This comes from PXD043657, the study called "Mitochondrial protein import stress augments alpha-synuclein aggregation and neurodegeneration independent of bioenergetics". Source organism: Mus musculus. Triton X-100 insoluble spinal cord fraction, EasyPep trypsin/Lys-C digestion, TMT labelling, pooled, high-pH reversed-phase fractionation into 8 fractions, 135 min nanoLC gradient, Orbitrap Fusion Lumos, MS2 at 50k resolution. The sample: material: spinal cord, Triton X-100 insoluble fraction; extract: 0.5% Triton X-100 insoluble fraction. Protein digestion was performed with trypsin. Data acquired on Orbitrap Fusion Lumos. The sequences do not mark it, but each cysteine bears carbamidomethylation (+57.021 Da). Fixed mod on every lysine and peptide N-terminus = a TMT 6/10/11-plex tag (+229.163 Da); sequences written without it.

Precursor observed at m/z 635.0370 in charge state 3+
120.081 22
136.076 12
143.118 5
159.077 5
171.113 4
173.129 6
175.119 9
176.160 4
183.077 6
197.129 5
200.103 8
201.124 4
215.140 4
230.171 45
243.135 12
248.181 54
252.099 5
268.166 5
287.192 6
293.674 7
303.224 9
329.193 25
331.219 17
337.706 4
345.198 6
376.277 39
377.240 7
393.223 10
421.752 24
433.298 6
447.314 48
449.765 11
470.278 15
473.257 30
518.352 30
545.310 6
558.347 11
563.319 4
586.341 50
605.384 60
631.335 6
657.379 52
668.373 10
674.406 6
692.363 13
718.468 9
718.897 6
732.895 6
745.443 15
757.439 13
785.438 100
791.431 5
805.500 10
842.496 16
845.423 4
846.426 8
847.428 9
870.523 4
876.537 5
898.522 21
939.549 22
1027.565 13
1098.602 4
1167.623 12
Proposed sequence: DQIAQLEASLSAAK
Confidence: 0.99
Calculated mass: 1902.0828 Da | Error: +3.4 ppm | Intensity explained: 60% | Bond coverage: 13 of 13 | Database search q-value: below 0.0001 | Protein: Lamin-B1 (Lmnb1, P14733) | Precursor neutral mass: 1902.089 Da | Residues the ladder does not order: none
Fragment annotation:
120.081 22 n/a
136.076 12 n/a
143.118 5 n/a
159.077 5 int AS
171.113 4 n/a
173.129 6 int SL-28
175.119 9 n/a
176.160 4 n/a
183.077 6 n/a
197.129 5 n/a
200.103 8 int AQ
201.124 4 int SL
215.140 4 int LE-28
230.171 45 intact tag
243.135 12 int LE
248.181 54 n/a
252.099 5 n/a
268.166 5 n/a
287.192 6 n/a
293.674 7 n/a
303.224 9 n/a
329.193 25 n/a
331.219 17 n/a
337.706 4 n/a
345.198 6 b1
376.277 39 y1
377.240 7 n/a
393.223 10 n/a
421.752 24 n/a
433.298 6 n/a
447.314 48 y2
449.765 11 n/a
470.278 15 n/a
473.257 30 b2
518.352 30 y3
545.310 6 n/a
558.347 11 a3
563.319 4 n/a
586.341 50 b3
605.384 60 y4
631.335 6 n/a
657.379 52 b4
668.373 10 n/a
674.406 6 n/a
692.363 13 n/a
718.468 9 y5
718.897 6 n/a
732.895 6 n/a
745.443 15 n/a
757.439 13 a5
785.438 100 b5
791.431 5 n/a
805.500 10 y6
842.496 16 n/a
845.423 4 n/a
846.426 8 n/a
847.428 9 n/a
870.523 4 a6
876.537 5 y7
898.522 21 b6
939.549 22 n/a
1027.565 13 b7
1098.602 4 b8
1167.623 12 b9-18